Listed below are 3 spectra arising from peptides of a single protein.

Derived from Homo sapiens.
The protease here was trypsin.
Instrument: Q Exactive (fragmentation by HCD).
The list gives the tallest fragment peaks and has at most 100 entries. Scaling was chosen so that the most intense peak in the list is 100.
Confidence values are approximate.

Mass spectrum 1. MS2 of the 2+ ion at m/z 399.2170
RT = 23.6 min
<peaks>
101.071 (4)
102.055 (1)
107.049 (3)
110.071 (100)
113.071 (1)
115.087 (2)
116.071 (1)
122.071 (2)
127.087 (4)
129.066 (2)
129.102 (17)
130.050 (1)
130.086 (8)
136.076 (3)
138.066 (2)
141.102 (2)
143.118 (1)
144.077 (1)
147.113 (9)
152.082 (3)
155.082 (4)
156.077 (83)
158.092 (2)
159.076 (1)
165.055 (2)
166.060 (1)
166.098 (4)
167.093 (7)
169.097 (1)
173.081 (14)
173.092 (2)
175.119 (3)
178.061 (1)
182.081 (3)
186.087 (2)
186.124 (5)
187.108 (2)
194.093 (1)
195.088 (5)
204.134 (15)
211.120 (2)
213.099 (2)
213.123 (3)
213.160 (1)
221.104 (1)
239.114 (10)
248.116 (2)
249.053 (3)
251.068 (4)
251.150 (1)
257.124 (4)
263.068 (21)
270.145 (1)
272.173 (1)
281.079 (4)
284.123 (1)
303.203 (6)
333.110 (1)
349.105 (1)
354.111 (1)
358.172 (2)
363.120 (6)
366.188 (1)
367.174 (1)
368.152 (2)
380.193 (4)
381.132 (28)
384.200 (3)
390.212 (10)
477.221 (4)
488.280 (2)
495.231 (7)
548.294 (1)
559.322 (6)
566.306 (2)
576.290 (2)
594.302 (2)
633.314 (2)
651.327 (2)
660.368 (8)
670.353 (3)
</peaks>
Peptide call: HTAGQVGK
Match confidence: high
Matched peaks: y1 147.113, y2 204.134, y3 303.203, y5 488.280, y6 559.322, y7 660.368, b2 239.114, b4 367.174, b5 495.231, b5²⁺ 248.116, b6 594.302, b7 651.327, y1-H2O 129.102, y1-NH3 130.086, y2-H2O 186.124, y2-NH3 187.108, b2-H2O 221.104, b5-H2O 477.221, b6-H2O 576.290, b7-H2O 633.314, a2 211.120, a6 566.306, prec-H2O²⁺ 390.212, AG internal 129.066, TA-H2O internal 155.082, GQ-CO internal 158.092, TA internal 173.092, GQ internal 186.087, AGQ internal 257.124, TAGQ internal 358.172, Q immonium 101.071, H immonium 110.071

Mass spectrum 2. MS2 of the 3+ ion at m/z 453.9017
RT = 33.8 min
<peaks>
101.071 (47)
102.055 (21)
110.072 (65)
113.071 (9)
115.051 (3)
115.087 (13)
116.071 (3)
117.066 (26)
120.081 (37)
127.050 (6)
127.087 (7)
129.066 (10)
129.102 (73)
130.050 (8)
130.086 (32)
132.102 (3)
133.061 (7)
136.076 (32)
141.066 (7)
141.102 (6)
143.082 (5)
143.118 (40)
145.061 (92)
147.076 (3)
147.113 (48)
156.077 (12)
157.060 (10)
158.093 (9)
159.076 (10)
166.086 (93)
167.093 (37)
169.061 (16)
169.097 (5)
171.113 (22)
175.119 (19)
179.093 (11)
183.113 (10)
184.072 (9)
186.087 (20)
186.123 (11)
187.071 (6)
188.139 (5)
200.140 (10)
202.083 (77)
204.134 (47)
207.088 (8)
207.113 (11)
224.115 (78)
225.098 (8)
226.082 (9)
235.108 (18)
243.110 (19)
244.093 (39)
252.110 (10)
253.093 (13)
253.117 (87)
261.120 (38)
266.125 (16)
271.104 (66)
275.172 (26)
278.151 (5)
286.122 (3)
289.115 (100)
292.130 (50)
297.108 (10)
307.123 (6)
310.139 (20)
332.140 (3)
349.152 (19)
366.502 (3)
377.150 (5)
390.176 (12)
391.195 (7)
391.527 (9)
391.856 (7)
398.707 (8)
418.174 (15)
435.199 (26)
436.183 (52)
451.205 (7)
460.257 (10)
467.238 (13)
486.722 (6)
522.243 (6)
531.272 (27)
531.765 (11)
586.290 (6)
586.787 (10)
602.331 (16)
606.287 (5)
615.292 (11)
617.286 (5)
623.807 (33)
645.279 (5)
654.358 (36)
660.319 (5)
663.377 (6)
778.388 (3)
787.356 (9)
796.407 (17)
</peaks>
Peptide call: LGQGAHH(cam)AAGQAGK
Match confidence: fairly high
Matched peaks: y1 147.113, y2 204.134, y3 275.172, y5 460.257, y7 602.331, y8 796.407, y8²⁺ 398.707, y9²⁺ 467.238, y13²⁺ 623.807, b2 171.113, y1-H2O 129.102, y1-NH3 130.086, y2-H2O 186.123, y12-NH3²⁺ 586.787, y13-NH3²⁺ 615.292, a2 143.118, GQG internal 243.110, GAH internal 266.125, Q immonium 101.071, H immonium 110.072

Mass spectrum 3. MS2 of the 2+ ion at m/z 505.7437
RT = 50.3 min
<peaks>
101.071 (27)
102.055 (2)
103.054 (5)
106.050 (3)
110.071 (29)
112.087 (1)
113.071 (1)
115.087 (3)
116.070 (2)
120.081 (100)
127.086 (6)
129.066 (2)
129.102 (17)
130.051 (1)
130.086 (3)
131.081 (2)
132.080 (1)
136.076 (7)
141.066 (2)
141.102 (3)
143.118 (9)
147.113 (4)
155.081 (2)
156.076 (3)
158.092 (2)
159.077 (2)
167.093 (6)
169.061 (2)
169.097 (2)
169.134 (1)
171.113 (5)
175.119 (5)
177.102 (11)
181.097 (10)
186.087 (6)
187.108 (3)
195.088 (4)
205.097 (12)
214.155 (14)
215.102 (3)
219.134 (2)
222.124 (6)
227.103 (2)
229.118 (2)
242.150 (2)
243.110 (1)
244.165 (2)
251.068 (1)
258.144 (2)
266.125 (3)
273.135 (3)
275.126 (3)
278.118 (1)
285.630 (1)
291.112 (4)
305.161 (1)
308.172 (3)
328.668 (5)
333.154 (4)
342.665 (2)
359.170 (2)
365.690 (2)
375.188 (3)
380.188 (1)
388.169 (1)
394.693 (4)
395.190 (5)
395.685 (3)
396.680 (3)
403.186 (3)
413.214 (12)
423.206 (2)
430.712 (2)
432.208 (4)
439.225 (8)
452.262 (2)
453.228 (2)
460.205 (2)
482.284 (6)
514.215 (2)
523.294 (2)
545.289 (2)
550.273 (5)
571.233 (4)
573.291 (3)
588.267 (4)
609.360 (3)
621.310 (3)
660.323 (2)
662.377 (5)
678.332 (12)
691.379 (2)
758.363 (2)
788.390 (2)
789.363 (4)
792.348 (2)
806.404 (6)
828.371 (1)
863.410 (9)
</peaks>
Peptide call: FGQGAHHGLS
Match confidence: high
Matched peaks: y1 106.050, y2 219.134, y4 413.214, y5 550.273, y6 621.310, y7 678.332, y9 863.410, y9²⁺ 432.208, b2 205.097, b3 333.154, b8 792.348, b8²⁺ 396.680, y3-H2O 258.144, y7-H2O 660.323, y8-NH3 789.363, y8-H2O²⁺ 394.693, y9-H2O²⁺ 423.206, b8-NH3²⁺ 388.169, a2 177.102, a3 305.161, GA internal 129.066, GL-CO internal 143.118, GQ-CO internal 158.092, HG-CO internal 167.093, GL internal 171.113, GQ internal 186.087, HG internal 195.088, GQG internal 243.110, GAH internal 266.125, HH internal 275.126, HGL internal 308.172, GAHH internal 403.186, Q immonium 101.071, H immonium 110.071, F immonium 120.081

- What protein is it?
  Suprabasin (SBSN, Q6UWP8).

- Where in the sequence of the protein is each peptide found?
  FGQGAHHGLS (206-215), HTAGQVGK (284-291), LGQGAHHAAGQAGK (512-525).

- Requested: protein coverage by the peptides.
  32 out of 590 residues (5%).